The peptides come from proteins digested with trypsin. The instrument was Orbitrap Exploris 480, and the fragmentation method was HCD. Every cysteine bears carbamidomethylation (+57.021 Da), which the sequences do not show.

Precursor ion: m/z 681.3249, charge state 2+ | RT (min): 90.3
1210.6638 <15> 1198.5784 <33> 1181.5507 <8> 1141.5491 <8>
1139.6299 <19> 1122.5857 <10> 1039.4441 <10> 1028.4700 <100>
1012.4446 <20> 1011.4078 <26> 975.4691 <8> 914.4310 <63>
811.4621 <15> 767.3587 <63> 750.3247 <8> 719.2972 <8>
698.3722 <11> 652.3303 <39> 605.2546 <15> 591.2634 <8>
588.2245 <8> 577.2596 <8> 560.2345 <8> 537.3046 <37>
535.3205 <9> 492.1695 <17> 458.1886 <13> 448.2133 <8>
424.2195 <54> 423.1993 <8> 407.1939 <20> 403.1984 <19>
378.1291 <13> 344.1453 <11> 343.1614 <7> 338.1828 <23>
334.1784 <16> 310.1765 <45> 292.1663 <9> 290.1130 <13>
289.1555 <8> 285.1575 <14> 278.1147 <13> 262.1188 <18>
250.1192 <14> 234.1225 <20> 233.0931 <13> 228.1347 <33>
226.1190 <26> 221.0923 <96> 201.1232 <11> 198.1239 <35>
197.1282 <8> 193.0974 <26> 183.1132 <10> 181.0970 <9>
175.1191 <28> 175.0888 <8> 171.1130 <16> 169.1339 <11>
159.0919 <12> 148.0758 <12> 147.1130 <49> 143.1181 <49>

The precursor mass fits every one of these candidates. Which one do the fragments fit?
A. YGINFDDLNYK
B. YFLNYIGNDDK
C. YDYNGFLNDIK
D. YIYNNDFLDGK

A, i.e. YGINFDDLNYK.

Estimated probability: 99%
Peak identities:
143.1181: internal GI-CO
147.1130: y1
171.1130: internal GI
193.0974: a2
221.0923: b2
228.1347: internal IN
234.1225: internal NF-CO
250.1192: internal NY-CO
262.1188: internal NF
278.1147: internal NY
285.1575: internal GIN
292.1663: y2-H2O
310.1765: y2
334.1784: b3
343.1614: internal DLN
344.1453: internal DDL
378.1291: internal FDD
407.1939: y3-NH3
424.2195: y3
458.1886: internal DDLN
492.1695: internal NFDD
537.3046: y4
652.3303: y5
750.3247: y6-NH3
767.3587: y6
914.4310: y7
1028.4700: y8
1141.5491: y9
1181.5507: y10-NH3
1198.5784: y10